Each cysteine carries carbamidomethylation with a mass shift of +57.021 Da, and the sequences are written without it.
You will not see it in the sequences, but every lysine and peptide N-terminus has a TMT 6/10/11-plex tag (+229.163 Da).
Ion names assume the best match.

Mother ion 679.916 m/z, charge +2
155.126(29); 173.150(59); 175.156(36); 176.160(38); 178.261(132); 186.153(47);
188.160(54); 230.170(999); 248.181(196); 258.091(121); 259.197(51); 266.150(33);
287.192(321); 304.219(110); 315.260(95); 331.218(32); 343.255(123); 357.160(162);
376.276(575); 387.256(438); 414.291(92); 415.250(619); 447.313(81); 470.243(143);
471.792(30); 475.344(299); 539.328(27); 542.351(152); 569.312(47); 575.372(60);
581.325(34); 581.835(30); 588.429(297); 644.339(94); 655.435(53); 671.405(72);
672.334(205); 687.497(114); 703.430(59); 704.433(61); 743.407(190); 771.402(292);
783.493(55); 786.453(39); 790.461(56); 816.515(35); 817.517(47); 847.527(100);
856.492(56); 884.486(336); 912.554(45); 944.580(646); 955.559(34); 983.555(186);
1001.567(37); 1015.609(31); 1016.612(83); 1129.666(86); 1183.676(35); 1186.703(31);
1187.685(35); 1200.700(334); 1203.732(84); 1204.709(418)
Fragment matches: 230.17 = whole tag, 944.58 = y6, 415.25 = b2, 376.28 = y1, 387.26 = a2, 884.49 = b6, 287.19 = b1, 475.34 = y2, 588.43 = y3, 771.40 = b5, 672.33 = b4, 743.41 = a5, 983.56 = b7, 357.16 = int. PCV, 470.24 = int. PCVL, 258.09 = int. PC, 687.50 = y4, 847.53 = y5, 644.34 = a4, 671.41 = p-NH3(2+), 856.49 = a6, 259.20 = a1, 569.31 = int. PCVLV, 955.56 = a7
Top candidate: GQPCVLVK
Posterior probability: 0.99
PTMs: only the fixed ones | Molecular formula: C55[13C]8H109N13[15N]2O15S | Share of listed intensity explained: 67% | Cleavages seen: 7 of 7 | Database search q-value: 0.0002 | Residues whose order the peaks leave open: none
Likely co-fragmented peptide: LAQIQQAK [z=2] - 414.29 = b2, 447.31 = y2, 542.35 = b3, 575.37 = y3, 655.44 = b4, 703.43 = y4, 783.49 = b5, 816.52 = y5, 1015.61 = y7

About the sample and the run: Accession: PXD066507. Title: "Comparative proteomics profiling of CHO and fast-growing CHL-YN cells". The sample is from Cricetulus griseus. Recorded for this sample: tmt channels: CHO-K1-IgG cells, CHL-YN-IgG cells, lung tissue (triplicates); fraction: 12. Proteins were cut into peptides with trypsin. Measured on Orbitrap Fusion Lumos (HCD).